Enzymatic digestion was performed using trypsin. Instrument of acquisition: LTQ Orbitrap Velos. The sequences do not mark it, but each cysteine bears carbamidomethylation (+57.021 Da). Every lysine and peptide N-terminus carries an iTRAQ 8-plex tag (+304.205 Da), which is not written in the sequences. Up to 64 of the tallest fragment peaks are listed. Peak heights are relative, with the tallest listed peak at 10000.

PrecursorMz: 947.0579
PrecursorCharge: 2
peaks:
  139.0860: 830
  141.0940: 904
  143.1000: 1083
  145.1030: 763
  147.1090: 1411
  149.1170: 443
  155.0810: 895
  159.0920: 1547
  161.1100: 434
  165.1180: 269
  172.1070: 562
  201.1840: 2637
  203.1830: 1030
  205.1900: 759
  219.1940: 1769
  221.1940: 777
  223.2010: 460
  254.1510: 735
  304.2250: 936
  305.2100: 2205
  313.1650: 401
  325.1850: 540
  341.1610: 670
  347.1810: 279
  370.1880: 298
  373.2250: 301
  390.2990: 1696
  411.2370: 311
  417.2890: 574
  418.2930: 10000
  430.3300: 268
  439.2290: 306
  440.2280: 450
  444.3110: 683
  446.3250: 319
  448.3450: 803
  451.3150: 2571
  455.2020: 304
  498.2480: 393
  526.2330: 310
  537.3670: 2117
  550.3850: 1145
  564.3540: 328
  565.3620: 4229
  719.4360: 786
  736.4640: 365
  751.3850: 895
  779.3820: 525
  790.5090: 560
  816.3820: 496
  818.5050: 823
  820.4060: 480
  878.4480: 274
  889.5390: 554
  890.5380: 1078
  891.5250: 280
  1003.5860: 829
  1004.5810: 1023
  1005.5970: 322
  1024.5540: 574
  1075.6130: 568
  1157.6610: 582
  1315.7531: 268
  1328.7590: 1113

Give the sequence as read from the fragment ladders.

A precursor at m/z 947.0579 with charge 2+ means a neutral mass of 1892.101 Da.

y ions in order from the C-terminus, measured from water plus a proton (19.018):
y1 451.3150: +432.2972 = K(+304.21)
y2 550.3850: +99.0700 = V
y3 736.4640: +186.0790 = W
y5 890.5380: +154.0740 = a gap that fits G + P (order open)
y? 1004.5810: +114.0430 = a gap consistent with N, or G + G
y? 1075.6130: +71.0320 = A
y? 1328.7590: +253.1460 = a gap that fits P + R (order open)
Spacing between the final y ion and MH+: 564.35 = a gap that fits F + L/I, after taking off the terminal +304.21 (order open)

b ions read from the N-terminal end; the starting point is a proton (1.007):
b1 418.2930: +417.2857 = L/I with the terminal +304.21
b2 565.3620: +147.0690 = F
b4 719.4360: +154.0740 = a gap that fits G + P (order open)
b5 818.5050: +99.0690 = V
b6 889.5390: +71.0340 = A
b? 1003.5860: +114.0470 = a gap consistent with N, or G + G
b? 1157.6610: +154.0750 = a gap that fits G + P (order open)
From the last b ion to the whole peptide (MH+, less water): 717.44 = a gap (residues unknown)

Putting the steps together: LF[154.0740 Da]VA[114.0470 Da][154.0750 Da]WVK. This is not a full sequence. Read L as L or I.

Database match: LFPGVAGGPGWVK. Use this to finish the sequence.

The gap of 154.0740 is PG, calculated 154.074.
The gap of 114.0470 is GG, calculated 114.043.
The gap of 154.0750 is PG, calculated 154.074.
Its calculated mass is 1892.113 Da, and the precursor gives 1892.101.

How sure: 99%
Annotated peaks: PG internal at 155.08, immonium W at 159.09, PGV internal at 254.15, tag ion at 305.21, PGVA internal at 325.19, PGW internal at 341.16, a1 at 390.30, b1 at 418.29, PGVAGG internal at 439.23, PGWV internal at 440.23, y1 at 451.32, a2 at 537.37, y2 at 550.39, b2 at 565.36, b4 at 719.44, y3 at 736.46, a5 at 790.51, b5 at 818.51, b6 at 889.54, y5 at 890.54, b8 at 1003.59, y7 at 1004.58, y8 at 1075.61, b10 at 1157.66, y11 at 1328.76